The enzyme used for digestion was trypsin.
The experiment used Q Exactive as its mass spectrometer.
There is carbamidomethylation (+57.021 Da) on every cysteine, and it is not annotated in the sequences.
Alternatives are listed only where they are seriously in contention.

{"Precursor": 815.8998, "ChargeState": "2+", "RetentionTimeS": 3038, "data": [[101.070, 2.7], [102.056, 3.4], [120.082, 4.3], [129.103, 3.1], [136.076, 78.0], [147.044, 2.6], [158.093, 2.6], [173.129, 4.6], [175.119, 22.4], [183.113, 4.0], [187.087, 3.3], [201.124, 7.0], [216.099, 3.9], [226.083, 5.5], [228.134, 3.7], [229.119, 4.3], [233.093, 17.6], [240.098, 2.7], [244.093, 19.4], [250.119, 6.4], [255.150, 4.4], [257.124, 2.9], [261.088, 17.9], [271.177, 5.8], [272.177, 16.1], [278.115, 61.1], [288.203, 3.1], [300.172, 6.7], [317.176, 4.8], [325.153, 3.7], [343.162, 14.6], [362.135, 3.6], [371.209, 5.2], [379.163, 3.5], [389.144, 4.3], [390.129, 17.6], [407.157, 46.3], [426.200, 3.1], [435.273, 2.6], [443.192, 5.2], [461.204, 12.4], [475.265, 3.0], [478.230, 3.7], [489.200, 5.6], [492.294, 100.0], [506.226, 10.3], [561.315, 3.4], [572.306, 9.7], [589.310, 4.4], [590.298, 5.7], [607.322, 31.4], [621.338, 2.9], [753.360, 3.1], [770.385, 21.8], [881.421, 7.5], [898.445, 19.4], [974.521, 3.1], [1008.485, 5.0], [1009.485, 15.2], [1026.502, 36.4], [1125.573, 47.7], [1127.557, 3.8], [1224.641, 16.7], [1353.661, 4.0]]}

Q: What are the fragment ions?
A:
mz,ion
175.119,y1
288.203,y2
435.273,y3
492.294,y4
607.322,y5
770.385,y6
898.445,y7
1026.502,y8
1125.573,y9
1224.641,y10
278.115,b2
407.157,b3
506.226,b4
158.093,y1-NH3
271.177,y2-NH3
475.265,y4-NH3
590.298,y5-NH3
753.360,y6-NH3
881.421,y7-NH3
1009.485,y8-NH3
261.088,b2-NH3
389.144,b3-H2O
390.129,b3-NH3
489.200,b4-NH3
250.119,a2
379.163,a3
478.230,a4
201.124,internal EV-CO
216.099,internal NE-CO
226.083,internal NE-H2O
228.134,internal VQ
229.119,internal EV
244.093,internal NE
257.124,internal QQ
325.153,internal NEV-H2O
343.162,internal NEV
101.070,imm(Q)
102.056,imm(E)
120.082,imm(F)
136.076,imm(Y)

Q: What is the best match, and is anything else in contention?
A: YNEVVQQYN(+0.98)GFIR
Assignment confidence: 0.99

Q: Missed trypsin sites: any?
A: No.

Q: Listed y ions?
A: y1, y2, y3, y4, y5, y6, y7, y8, y9 and y10.

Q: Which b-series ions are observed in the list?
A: b2, b3 and b4.